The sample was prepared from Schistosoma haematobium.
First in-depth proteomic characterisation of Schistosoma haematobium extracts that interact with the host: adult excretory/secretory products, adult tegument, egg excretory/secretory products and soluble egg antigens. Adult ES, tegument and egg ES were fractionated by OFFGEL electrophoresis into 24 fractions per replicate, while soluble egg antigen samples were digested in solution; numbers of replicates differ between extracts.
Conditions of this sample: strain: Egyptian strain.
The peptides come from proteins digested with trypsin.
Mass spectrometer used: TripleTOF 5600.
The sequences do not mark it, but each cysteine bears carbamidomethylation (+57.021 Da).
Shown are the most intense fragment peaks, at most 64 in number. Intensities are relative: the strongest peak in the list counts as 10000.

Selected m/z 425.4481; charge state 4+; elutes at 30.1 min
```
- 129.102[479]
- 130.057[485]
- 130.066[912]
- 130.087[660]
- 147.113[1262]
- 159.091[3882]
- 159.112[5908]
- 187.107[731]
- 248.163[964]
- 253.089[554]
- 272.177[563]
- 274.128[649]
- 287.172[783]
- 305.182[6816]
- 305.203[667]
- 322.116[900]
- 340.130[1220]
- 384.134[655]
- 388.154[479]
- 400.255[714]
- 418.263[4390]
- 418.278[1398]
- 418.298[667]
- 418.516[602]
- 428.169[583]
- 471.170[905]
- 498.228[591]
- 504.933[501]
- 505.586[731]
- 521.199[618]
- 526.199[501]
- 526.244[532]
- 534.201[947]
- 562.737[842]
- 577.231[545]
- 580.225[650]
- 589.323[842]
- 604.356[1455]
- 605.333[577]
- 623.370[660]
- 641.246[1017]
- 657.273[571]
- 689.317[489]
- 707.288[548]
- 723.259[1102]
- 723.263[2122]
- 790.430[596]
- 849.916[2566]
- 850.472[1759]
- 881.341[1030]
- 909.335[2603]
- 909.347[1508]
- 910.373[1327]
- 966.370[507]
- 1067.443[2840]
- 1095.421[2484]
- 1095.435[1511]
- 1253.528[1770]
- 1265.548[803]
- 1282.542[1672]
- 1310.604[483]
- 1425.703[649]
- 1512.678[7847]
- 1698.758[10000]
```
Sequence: SVSDHMHDWWLGTK (confidence 0.99)
Chemical formula: C76H107N21O22S
Calculated monoisotopic mass: 1697.7620 Da
Error: +0.7 ppm
Explained intensity: 48%
Cleavages seen: 9 of 13
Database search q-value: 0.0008
Residues whose order the peaks leave open: S1-V2, S3-D4, H5-M6, H7-D8
Peaks accounted for: 147.113 y1 | 248.163 y2 | 305.182 y3 | 418.263 y4 | 604.356 y5 | 790.430 y6 | 1310.604 y10 | 1512.678 y12 | 187.107 b2 | 657.273 b6 | 909.347 b8 | 1095.435 b9 | 641.246 b10^2 | 129.102 y1-H2O | 130.087 y1-NH3 | 287.172 y3-H2O | 400.255 y4-H2O | 159.112 a2 | 1067.443 a9 | 384.134 internal DHM | 471.170 internal SDHM | 159.091 imm. W